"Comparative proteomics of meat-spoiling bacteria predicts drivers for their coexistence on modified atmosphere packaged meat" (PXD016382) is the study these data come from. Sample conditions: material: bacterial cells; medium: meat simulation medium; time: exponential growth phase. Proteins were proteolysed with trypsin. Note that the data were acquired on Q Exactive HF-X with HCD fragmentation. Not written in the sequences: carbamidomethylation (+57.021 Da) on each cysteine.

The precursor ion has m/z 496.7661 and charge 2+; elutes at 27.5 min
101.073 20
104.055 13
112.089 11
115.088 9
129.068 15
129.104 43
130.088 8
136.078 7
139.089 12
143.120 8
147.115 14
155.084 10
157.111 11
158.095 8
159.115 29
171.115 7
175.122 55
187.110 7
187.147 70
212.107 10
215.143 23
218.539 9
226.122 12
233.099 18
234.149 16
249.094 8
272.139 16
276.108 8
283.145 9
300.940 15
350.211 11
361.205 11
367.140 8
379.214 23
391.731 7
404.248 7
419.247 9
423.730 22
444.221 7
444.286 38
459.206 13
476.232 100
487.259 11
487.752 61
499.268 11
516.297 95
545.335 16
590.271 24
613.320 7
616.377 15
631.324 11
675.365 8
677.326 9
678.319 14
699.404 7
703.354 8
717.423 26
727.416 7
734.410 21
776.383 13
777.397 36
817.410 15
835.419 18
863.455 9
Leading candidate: GAM[Oxidation]TATPLSK
Probability correct: 99%
Elemental formula: C41H73N11O15S
Calculated monoisotopic mass: 991.5008 Da
Error: +16.9 ppm
Backbone bonds with an ion: 7 of 9
Taxon: Brochothrix thermosphacta
Ion assignments:
ion	m/z
y1	147.12
y2	234.15
y4	444.29
y5	545.34
y6	616.38
y7	717.42
b2	129.07
b3	276.11
y1-H2O	129.10
y1-NH3	130.09
y7-H2O	699.40
y7-H2O 2+	350.21
y8-H2O 2+	423.73
b3-CH4SO	212.11
a2	101.07
prec-H2O 2+	487.75
imm(M)	104.06